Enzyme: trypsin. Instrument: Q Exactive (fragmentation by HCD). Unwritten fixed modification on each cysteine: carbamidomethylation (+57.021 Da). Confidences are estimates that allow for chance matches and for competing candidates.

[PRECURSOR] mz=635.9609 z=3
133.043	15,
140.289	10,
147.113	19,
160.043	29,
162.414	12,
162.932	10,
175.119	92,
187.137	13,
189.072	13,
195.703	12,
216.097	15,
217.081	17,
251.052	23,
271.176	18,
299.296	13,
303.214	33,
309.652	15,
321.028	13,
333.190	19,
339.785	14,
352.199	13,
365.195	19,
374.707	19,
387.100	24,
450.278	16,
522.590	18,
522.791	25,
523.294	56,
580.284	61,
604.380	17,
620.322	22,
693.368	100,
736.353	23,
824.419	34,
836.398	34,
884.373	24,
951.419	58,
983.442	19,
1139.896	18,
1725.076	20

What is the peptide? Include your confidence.
SQLHNIMMDTDSSEAVK
Probability: 0.99

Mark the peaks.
{"693.368": "b6", "580.284": "b5", "951.419": "y9", "836.398": "y8", "620.322": "y6", "365.195": "int. LHN", "147.113": "y1", "216.097": "b2"}

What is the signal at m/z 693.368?
Ion b6 is the peak at m/z 693.368: the first 6 residues (SQLHNI), charge 1+.

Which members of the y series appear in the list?
y1, y6, y8 and y9.

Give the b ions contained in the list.
b2, b5 and b6.

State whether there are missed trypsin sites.
Zero.